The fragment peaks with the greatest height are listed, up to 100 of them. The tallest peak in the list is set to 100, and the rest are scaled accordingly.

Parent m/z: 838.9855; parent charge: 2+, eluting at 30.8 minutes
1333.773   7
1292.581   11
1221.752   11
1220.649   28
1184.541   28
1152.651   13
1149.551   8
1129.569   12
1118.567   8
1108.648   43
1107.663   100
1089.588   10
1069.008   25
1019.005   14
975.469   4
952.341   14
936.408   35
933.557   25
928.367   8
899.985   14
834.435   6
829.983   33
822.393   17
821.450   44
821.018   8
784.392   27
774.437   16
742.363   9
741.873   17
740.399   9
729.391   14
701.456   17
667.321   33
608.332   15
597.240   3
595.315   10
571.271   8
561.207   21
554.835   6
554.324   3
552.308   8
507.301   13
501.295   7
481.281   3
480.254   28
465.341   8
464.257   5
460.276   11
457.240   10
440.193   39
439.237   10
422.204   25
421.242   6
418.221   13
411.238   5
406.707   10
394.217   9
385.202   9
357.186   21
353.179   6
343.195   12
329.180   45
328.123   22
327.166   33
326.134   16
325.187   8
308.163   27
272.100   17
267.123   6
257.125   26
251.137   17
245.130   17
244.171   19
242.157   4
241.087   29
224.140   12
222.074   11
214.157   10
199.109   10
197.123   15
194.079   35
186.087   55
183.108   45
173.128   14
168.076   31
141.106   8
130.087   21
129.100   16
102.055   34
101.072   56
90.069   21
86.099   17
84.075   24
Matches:
1) QGASILPPALLDNLVR (confidence 70%)
Measured neutral mass: 1675.956 Da
What each peak is:
mz,ion
501.295,y4
1107.663,y10
554.324,y10^2+
1333.773,y12
186.087,b2
257.125,b3
457.240,b5
168.076,b2-H2O
326.134,b4-H2O
439.237,b5-H2O
552.308,b6-H2O
101.072,a1
829.983,precursor-H2O^2+
329.180,GASI internal
86.099,imm L/I

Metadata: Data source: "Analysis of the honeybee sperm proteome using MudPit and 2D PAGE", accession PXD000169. Sample: Apis mellifera. Semen from mature males pooled, sperm pelleted by repeated centrifugation in Hayes solution; trypsin digestion; MudPIT: strong cation exchange then C18 reverse-phase HPLC on Agilent QTOF; 2D PAGE spots on C18 with Agilent ion trap. Experimental condition: material: sperm; time: adult male, 2-3 weeks after emergence; method: MudPIT, strong cation exchange then C18, Agilent QTOF. Digestion was done with trypsin.